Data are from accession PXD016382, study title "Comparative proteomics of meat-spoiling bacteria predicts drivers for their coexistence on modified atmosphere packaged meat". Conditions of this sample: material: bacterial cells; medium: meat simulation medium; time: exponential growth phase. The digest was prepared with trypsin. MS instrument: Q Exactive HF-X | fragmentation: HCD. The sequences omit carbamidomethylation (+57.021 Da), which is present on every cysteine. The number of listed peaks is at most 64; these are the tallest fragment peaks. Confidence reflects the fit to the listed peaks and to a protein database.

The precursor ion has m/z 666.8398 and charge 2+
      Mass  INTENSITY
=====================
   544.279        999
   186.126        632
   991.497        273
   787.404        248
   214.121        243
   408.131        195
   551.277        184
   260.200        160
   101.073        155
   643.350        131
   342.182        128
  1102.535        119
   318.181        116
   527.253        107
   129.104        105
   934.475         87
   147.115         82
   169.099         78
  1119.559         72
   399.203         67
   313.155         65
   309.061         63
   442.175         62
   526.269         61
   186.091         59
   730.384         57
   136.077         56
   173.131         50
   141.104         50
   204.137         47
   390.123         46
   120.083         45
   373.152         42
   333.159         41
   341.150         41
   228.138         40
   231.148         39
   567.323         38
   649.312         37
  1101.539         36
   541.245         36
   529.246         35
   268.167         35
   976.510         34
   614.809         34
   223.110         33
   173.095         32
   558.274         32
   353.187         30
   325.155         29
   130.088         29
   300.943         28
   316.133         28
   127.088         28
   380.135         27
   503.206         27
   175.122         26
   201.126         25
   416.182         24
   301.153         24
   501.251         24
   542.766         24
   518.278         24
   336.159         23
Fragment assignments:
* 147.115 = y1
* 204.137 = y2
* 318.181 = y3
* 544.279 = y5
* 643.350 = y6
* 730.384 = y7
* 787.404 = y8
* 934.475 = y9
* 991.497 = y10
* 1119.559 = y11
* 214.121 = b2
* 342.182 = b3
* 399.203 = b4
* 129.104 = y1-H2O
* 130.088 = y1-NH3
* 301.153 = y3-NH3
* 526.269 = y5-H2O
* 527.253 = y5-NH3
* 1101.539 = y11-H2O
* 1102.535 = y11-NH3
* 551.277 = y11-H2O^2
* 325.155 = b3-NH3
* 529.246 = b5-NH3
* 186.126 = a2
* 186.091 = internal-QG
* 228.138 = internal-VQ
* 333.159 = internal-QGF
* 341.150 = internal-PEN
* 101.073 = imm Q
* 120.083 = imm F
Best hit: NVQGFGSVPENGK - secure
PTMs: none
Elemental formula: C57H89N17O20
Error: +13.5 ppm
Backbone bonds with an ion: 10 of 12
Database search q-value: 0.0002
From protein: Uncharacterized protein (BN424_mp0033, A0A1Z5AWX6)
Position in protein: 19-31
Species: Carnobacterium maltaromaticum
Residues whose order the peaks leave open: N1-V2, P9-E10